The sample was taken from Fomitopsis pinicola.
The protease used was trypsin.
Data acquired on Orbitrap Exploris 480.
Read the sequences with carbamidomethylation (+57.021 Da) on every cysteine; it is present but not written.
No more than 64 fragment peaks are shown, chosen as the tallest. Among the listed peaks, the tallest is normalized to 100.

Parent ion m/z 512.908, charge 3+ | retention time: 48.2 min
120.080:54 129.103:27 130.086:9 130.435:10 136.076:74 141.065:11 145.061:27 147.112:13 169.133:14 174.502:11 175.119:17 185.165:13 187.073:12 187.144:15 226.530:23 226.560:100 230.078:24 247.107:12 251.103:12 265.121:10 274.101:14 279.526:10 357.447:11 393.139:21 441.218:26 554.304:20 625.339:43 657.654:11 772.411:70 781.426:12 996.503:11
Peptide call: SGEYDNVFALHER
Conf.: high
Runners-up: none found
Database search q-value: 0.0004
Residues the ladder does not order: S1-G2, Y4-V7, H11-E12
Annotation:
mz,ion
175.119,y1
441.218,y3
554.304,y4
625.339,y5
772.411,y6
145.061,b2
274.101,b3
187.073,internal GE
230.078,internal DN
393.139,internal YDN
120.080,immonium F
136.076,immonium Y